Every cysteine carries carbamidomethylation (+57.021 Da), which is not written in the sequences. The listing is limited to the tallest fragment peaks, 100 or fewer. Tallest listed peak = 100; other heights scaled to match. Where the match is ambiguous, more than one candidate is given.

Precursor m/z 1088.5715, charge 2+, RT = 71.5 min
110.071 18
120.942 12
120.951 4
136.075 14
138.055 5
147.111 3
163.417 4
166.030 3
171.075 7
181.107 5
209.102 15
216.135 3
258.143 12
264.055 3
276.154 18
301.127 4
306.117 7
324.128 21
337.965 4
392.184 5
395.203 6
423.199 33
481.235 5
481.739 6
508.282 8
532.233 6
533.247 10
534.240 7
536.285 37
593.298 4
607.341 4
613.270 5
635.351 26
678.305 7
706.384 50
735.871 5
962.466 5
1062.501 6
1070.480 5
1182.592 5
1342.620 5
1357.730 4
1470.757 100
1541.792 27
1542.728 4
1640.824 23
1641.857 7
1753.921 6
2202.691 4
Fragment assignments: 147.11 -> y1 +K, 508.28 -> y4 +PYT, 1062.50 -> y9, 1470.76 -> y13, 735.87 -> y13++, 1541.79 -> y14 +A, 1753.92 -> y16 +IV, 209.10 -> b2 +HA, 324.13 -> b3 +D, 423.20 -> b4 +V, 536.29 -> b5 +I, 635.35 -> b6 +V, 706.38 -> b7 +A, 306.12 -> b3-H2O, 181.11 -> a2, 395.20 -> a4, 110.07 -> H immonium, 136.08 -> Y immonium
Best hit: HADVIVAPPTLPGRDEPYTK
Confidence: 0.90
Mods: none; Molecular formula: C98H154N26O30; Precursor error: -1.8 ppm; Matched intensity: 66%; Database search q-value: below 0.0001; From protein: Calcium-activated chloride channel regulator 4 (CLCA4, Q14CN2); Taxon: Homo sapiens; Observed mass: 2175.128 Da; Order taken from the database: H1-A2, P8-L11, P12-E16, P17-T19

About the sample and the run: The sample was prepared from Homo sapiens. Frozen tumor tissue digested with trypsin; label-free nanoLC-MS/MS on Ultimate 3000 RSLC with EASY-Spray C18 50 cm column coupled to Q Exactive Plus, data-dependent top-15 HCD acquisition. Sample conditions: material: tumor tissue; clinical group: papillary craniopharyngioma. Digestion enzyme: trypsin. Data were collected with HCD fragmentation on Q Exactive Plus.